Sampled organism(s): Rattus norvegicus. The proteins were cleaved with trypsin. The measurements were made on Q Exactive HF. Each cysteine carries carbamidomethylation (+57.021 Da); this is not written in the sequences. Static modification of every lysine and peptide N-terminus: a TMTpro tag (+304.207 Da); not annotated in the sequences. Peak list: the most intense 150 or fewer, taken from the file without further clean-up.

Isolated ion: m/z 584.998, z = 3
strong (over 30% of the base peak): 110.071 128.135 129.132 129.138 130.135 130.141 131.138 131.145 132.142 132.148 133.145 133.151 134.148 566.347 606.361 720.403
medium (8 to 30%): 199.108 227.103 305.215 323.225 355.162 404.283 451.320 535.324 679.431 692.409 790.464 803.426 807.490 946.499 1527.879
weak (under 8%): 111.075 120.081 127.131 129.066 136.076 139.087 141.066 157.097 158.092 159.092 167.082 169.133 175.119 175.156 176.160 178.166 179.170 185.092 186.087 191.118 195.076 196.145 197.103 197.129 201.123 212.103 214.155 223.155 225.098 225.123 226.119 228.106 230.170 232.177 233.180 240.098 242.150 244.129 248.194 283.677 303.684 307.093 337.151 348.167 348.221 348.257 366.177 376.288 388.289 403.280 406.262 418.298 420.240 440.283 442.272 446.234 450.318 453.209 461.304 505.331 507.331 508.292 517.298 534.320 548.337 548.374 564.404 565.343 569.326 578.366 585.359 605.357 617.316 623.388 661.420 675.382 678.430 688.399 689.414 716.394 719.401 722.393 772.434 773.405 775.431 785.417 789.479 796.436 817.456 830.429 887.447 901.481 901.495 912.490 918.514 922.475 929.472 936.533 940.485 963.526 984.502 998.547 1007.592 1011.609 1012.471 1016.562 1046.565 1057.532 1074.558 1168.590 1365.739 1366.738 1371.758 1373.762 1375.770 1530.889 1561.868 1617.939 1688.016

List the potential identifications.
1) VMANPEQIDK: confident, 99%

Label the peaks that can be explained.
y1 451.32, y2 566.35, y2++ 283.68, y3 679.43, y4 807.49, y5 936.53, y6++ 517.30, b1 404.28, b2 535.32, b3 606.36, b4 720.40, b5 817.46, b6 946.50, b7 1074.56, y2-H2O 548.34, y3-H2O 661.42, y4-H2O 789.48, y4-NH3 790.46, y5-H2O 918.51, y6-NH3 1016.56, y6-H2O++ 508.29, b6-NH3 929.47, b7-NH3 1057.53, a1 376.29, a2 507.33, a3 578.37, a4 692.41, a7 1046.57, AN-CO internal 158.09, AN internal 186.09, PE-CO internal 199.11, NP internal 212.10, QI-CO internal 214.16, PE internal 227.10, QI internal 242.15, PEQ-H2O internal 337.15, PEQ internal 355.16, whole tag 305.22, reporter 127.13, reporter 128.14, reporter 129.13, reporter 129.14, reporter 130.14, reporter 130.14, reporter 131.14, reporter 131.15, reporter 132.14, reporter 132.15, reporter 133.15, reporter 133.15, reporter 134.15, PE internal M+1 228.11